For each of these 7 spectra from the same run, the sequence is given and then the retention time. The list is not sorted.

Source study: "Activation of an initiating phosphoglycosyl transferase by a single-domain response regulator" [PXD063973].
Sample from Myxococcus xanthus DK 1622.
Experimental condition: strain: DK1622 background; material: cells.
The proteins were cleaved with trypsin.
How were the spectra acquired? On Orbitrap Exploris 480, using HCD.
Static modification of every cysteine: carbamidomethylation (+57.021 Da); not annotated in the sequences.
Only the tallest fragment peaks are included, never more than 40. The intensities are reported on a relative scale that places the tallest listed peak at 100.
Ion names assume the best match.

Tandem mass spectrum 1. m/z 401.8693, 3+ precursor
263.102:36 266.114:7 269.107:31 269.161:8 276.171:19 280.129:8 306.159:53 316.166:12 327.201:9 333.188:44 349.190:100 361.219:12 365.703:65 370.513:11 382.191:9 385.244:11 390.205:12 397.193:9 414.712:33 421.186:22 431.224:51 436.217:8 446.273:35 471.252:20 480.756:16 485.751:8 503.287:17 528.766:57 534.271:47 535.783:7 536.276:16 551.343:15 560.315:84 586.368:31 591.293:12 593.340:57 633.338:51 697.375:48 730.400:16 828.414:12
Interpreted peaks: 390.21 = y3; 560.32 = y5; 697.38 = y6; 349.19 = y6++; 828.41 = y7; 414.71 = y7++; 471.25 = y8++; 528.77 = y9++; 263.10 = b2; 382.19 = int LMH
Suggested sequence: FDLMHGINTR
Probability correct: 99%
Not ruled out: none found
Elution time: 23.5 minutes

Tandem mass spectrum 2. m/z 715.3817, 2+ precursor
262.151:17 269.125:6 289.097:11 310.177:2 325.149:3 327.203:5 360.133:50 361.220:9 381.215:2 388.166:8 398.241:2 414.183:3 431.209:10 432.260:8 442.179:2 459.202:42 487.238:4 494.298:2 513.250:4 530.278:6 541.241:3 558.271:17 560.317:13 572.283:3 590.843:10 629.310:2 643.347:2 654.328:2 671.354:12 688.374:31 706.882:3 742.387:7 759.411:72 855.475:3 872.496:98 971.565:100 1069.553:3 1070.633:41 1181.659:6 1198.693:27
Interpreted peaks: 262.15 = y2; 361.22 = y3; 432.26 = y4; 560.32 = y5; 688.37 = y6; 759.41 = y7; 872.50 = y8; 971.57 = y9; 1070.63 = y10; 1198.69 = y11; 360.13 = b3; 459.20 = b4; 558.27 = b5; 671.35 = b6; 742.39 = b7; 1069.55 = b10; 855.48 = y8-NH3; 1181.66 = y11-NH3; 590.84 = y11-H2O++; 442.18 = b4-NH3; 541.24 = b5-NH3; 654.33 = b6-NH3; 431.21 = a4; 530.28 = a5; 289.10 = int CQ; 327.20 = int QVV; 388.17 = int CQV
Suggested sequence: ACQVVLAQQAVSR
Probability correct: 99%
Not ruled out: none found
Elution time: 18.5 minutes

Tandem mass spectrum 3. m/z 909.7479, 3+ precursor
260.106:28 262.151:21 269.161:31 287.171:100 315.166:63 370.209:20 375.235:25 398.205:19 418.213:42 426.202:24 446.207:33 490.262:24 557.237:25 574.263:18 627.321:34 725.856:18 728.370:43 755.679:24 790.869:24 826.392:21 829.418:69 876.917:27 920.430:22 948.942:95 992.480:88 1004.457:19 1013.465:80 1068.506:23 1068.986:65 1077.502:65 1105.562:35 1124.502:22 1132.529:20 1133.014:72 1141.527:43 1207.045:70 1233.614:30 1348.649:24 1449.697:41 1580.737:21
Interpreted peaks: 262.15 = y2; 375.24 = y3; 490.26 = y4; 627.32 = y5; 728.37 = y6; 829.42 = y7; 992.48 = y8; 1105.56 = y9; 1233.61 = y10; 1348.65 = y11; 1449.70 = y12; 1580.74 = y13; 790.87 = y13++; 826.39 = y14++; 876.92 = y15++; 920.43 = y16++; 948.94 = y17++; 1013.47 = y18++; 1077.50 = y19++; 1141.53 = y20++; 1207.05 = y21++; 315.17 = b4; 446.21 = b5; 574.26 = b6; 1004.46 = y18-H2O++; 1068.99 = y19-NH3++; 1133.01 = y20-NH3++; 557.24 = b6-NH3; 287.17 = a4; 418.21 = a5; 260.11 = int MQ
Suggested sequence: GSGIMQQEGSTAMTDQLYTTHDISR
Probability correct: 99%
Not ruled out: none found
Elution time: 23.5 minutes

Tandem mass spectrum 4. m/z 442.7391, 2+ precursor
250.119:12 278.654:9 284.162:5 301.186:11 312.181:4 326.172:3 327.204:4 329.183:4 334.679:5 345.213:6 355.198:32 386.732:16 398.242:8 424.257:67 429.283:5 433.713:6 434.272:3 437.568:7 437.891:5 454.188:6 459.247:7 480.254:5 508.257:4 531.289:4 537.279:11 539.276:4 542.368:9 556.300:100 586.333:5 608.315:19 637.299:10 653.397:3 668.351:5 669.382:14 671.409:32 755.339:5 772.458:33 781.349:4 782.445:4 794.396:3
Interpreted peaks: 312.18 = y2; 459.25 = y3; 556.30 = y4; 278.65 = y4++; 669.38 = y5; 329.18 = b3; 539.28 = y4-NH3; 301.19 = a3
Suggested sequence: TNIPFHR
Probability correct: 95%
Not ruled out: none found
Elution time: 14.4 minutes

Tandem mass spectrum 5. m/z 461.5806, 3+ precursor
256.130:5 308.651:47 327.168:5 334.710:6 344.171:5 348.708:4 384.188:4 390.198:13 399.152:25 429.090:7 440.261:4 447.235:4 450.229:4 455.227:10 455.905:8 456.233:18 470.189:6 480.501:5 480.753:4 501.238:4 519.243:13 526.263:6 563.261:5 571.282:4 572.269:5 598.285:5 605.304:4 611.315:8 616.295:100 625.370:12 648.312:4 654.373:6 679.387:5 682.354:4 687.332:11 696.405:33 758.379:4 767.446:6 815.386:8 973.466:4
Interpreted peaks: 390.20 = y4; 519.24 = y5; 616.30 = y6; 308.65 = y6++; 687.33 = y7; 344.17 = y7++; 758.38 = y8; 815.39 = y9; 973.47 = y11; 571.28 = y13++; 625.37 = b7; 696.41 = b8; 348.71 = b8++; 767.45 = b9; 501.24 = y5-H2O; 598.29 = y6-H2O; 679.39 = b8-NH3; 455.91 = precursor-NH3+++; 256.13 = int PAS; 327.17 = int PASA; 384.19 = int PASAG; 399.15 = int PEGD; 455.23 = int PASAGA; 470.19 = int PEGDA
Suggested sequence: LKPASAGAAPEGDAK
Probability correct: 99%
Not ruled out: none found
Elution time: 8.4 minutes

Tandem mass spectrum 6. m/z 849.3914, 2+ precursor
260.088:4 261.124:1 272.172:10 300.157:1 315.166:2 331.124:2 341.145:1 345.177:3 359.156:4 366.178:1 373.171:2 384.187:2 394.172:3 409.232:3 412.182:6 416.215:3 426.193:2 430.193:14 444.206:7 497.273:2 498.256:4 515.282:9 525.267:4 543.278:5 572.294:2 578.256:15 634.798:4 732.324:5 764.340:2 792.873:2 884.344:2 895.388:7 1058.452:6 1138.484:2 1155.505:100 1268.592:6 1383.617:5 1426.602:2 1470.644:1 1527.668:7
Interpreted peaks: 272.17 = y2; 409.23 = y3; 572.29 = y4; 732.32 = y5; 895.39 = y6; 1058.45 = y7; 1155.51 = y8; 578.26 = y8++; 1268.59 = y9; 634.80 = y9++; 1383.62 = y10; 1470.64 = y11; 1527.67 = y12; 764.34 = y12++; 315.17 = b4; 430.19 = b5; 543.28 = b6; 1426.60 = b12; 1138.48 = y8-NH3; 412.18 = b5-H2O; 525.27 = b6-H2O; 515.28 = a6; 260.09 = int GSD; 261.12 = int PY; 359.16 = int VGSD; 373.17 = int GSDI; 884.34 = int PYYCYH
Suggested sequence: AVGSDIPYYCYHPR
Probability correct: 99%
Not ruled out: none found
Elution time: 20.8 minutes

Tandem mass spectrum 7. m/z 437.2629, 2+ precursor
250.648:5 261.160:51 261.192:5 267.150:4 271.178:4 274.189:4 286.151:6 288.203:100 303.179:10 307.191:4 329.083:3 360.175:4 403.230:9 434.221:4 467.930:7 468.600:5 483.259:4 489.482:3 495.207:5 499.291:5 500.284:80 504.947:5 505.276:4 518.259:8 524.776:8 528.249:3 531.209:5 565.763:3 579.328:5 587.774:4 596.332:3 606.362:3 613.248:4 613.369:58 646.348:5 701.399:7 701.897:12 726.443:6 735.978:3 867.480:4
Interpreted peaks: 288.20 = y2; 403.23 = y3; 500.28 = y4; 250.65 = y4++; 613.37 = y5; 307.19 = y5++; 261.16 = b2; 271.18 = y2-NH3; 483.26 = y4-NH3
Suggested sequence: FIIPDIR
Probability correct: 99%
Not ruled out: none found
Elution time: 30.1 minutes